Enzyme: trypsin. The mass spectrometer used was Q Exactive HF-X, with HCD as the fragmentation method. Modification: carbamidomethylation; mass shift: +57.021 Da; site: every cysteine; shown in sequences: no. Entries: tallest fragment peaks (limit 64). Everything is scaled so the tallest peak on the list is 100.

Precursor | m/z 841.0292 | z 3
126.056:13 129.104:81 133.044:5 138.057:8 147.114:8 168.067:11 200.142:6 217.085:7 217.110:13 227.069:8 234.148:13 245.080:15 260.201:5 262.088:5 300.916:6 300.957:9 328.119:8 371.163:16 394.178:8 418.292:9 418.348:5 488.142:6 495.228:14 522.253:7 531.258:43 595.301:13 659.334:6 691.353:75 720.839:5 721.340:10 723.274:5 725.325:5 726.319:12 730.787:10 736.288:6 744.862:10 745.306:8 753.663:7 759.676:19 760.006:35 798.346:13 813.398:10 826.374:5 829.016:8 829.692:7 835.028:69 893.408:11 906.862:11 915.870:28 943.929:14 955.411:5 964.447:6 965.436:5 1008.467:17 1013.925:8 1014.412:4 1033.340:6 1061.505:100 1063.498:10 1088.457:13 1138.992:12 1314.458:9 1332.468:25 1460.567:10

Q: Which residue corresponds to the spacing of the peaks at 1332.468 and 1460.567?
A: Delta = 128.099; match: lysine (K) (residue mass 128.095).

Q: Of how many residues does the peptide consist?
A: The peptide is 23 residues long.

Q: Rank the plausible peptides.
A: EDTCETCHGNGAKPGTDPVTCSK
Estimated confidence: almost certain, 99%

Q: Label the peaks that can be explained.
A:
y10: 1061.505
y1-18: 129.104
y6: 691.353
parent-18^3: 835.028
y10^2: 531.258
b17^2: 915.870
b12: 1332.468
y19^2: 1008.467
b2: 245.080
y18^2: 943.929
y4: 495.228
y20^2: 1088.457
y2: 234.148
y11^2: 595.301
y21^2: 1138.992
y17^2: 893.408
b17-18^2: 906.862
b13: 1460.567
y15^2: 744.862
b13^2: 730.787
y16^2: 813.398
b12-18: 1314.458
b19^2: 1013.925
b3-18: 328.119
b2-18: 227.069
y3: 394.178
y1: 147.114
y10-18^2: 522.253
a2: 217.085
b8: 1033.340
int. AK: 200.142
y13^2: 659.334
b4-18: 488.142
y9: 964.447
int. TC: 262.088
C(cam) immonium: 133.044

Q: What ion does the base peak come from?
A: The ion y10 accounts for m/z 1061.505: the last 10 residues (PGTDPVTCSK), charge 1+.

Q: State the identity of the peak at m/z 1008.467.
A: The identity of the m/z 1008.467 peak is y19^2: the last 19 residues (ETCHGNGAKPGTDPVTCSK), charge 2+.

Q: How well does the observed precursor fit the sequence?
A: Error +13.6 ppm vs. calculated m/z 841.0178.